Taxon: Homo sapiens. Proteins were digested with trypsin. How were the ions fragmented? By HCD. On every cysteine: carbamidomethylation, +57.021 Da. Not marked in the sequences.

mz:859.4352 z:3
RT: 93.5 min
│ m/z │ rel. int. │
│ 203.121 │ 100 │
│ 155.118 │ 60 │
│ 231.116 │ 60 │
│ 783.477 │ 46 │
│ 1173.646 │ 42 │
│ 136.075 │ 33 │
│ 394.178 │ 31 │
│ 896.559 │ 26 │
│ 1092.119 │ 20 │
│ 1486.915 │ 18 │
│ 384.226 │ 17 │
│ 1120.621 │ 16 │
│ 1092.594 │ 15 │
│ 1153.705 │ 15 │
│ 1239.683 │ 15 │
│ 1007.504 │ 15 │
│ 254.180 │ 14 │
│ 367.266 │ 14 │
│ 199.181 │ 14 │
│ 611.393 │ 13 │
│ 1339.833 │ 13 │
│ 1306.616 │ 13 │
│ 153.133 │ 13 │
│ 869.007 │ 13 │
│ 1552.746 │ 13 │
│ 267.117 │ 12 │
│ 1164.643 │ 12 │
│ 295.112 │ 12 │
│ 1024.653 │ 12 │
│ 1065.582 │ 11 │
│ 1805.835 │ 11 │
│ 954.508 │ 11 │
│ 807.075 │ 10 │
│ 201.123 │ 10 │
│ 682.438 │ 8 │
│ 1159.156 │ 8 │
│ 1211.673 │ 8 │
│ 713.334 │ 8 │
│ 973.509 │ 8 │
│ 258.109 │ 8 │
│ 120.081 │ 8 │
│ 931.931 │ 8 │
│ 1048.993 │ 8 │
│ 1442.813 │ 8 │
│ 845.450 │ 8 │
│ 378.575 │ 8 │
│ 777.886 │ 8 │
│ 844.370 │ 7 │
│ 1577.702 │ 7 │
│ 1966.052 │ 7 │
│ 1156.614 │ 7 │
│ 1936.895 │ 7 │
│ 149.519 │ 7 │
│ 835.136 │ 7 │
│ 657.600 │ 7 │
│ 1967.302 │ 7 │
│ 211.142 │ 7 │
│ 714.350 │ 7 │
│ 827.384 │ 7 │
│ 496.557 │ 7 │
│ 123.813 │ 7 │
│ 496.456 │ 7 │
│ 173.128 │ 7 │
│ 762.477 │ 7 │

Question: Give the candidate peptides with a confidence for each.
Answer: VMYMGEEHLFSVEQITAMLLTK(+6) - firm

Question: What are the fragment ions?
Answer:
153.133 → y1
254.180 → y2
367.266 → y3
611.393 → y5
682.438 → y6
783.477 → y7
896.559 → y8
1024.653 → y9
1153.705 → y10
869.007 → y15++
231.116 → b2
394.178 → b3
1048.993 → b18++
203.121 → a2
258.109 → internal EQ
267.117 → internal MY-CO
295.112 → internal MY
120.081 → imm. F
136.075 → imm. Y

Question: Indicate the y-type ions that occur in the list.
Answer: y1, y2, y3, y5, y6, y7, y8, y9, y10 and y15.

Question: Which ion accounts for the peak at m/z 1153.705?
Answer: The annotation at m/z 1153.705 is y10, which stands for the last 10 residues (EQITAMLLTK), charge 1+.